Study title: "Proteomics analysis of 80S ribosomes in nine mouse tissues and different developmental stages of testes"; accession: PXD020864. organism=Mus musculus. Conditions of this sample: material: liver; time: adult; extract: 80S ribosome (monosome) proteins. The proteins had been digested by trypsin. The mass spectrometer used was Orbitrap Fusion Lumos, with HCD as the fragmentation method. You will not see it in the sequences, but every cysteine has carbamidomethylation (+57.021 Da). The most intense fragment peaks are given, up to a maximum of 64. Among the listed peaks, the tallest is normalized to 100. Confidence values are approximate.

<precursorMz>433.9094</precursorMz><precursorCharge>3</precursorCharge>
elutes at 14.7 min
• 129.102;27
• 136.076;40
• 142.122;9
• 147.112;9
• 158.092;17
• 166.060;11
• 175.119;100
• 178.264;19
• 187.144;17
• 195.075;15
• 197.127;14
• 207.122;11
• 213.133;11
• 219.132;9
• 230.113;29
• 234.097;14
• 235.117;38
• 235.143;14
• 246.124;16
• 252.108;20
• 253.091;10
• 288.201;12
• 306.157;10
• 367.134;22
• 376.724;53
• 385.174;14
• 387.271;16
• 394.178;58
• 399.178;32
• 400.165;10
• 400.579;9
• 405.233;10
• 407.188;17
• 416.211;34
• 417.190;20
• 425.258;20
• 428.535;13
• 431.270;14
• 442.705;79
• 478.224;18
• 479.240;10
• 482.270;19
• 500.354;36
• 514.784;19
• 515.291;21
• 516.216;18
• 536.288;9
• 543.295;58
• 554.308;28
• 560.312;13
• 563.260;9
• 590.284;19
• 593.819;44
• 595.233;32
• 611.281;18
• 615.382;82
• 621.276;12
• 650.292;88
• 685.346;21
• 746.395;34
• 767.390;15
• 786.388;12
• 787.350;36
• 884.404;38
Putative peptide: LTGPGKWEGARK
How sure: 90%
Mods: none; Chemical formula: C58H94N18O16; Theoretical neutral mass: 1298.7095 Da; Precursor mass error: -2.4 ppm; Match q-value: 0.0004; Protein match: Flavin-containing monooxygenase 1 (Fmo1, P50285); Residues: 475-486; Measured neutral mass: 1298.706 Da; Order taken from the database: P4-K6, G9-R11
What each peak is:
• 129.102;27 y1-H2O
• 136.076;40 ?
• 142.122;9 ?
• 147.112;9 y1
• 158.092;17 ?
• 166.060;11 ?
• 175.119;100 ?
• 178.264;19 ?
• 187.144;17 a2
• 195.075;15 ?
• 197.127;14 b2-H2O
• 207.122;11 ?
• 213.133;11 ?
• 219.132;9 ?
• 230.113;29 ?
• 234.097;14 ?
• 235.117;38 ?
• 235.143;14 ?
• 246.124;16 ?
• 252.108;20 ?
• 253.091;10 ?
• 288.201;12 ?
• 306.157;10 ?
• 367.134;22 ?
• 376.724;53 ?
• 385.174;14 ?
• 387.271;16 ?
• 394.178;58 ?
• 399.178;32 ?
• 400.165;10 ?
• 400.579;9 ?
• 405.233;10 ?
• 407.188;17 ?
• 416.211;34 ?
• 417.190;20 ?
• 425.258;20 ?
• 428.535;13 ?
• 431.270;14 y4
• 442.705;79 ?
• 478.224;18 ?
• 479.240;10 ?
• 482.270;19 ?
• 500.354;36 ?
• 514.784;19 y9++
• 515.291;21 ?
• 516.216;18 ?
• 536.288;9 ?
• 543.295;58 y10++
• 554.308;28 ?
• 560.312;13 y5
• 563.260;9 ?
• 590.284;19 ?
• 593.819;44 y11++
• 595.233;32 ?
• 611.281;18 ?
• 615.382;82 ?
• 621.276;12 ?
• 650.292;88 ?
• 685.346;21 ?
• 746.395;34 y6
• 767.390;15 ?
• 786.388;12 ?
• 787.350;36 ?
• 884.404;38 ?
Likely interfering peptide: TQLAPHSEQMR/3 at m/z 433.21, with 175.12: y1 | 230.11: b2 | 306.16: y2 | 563.26: y4 | 650.29: y5 | 787.35: y6 | 884.40: y7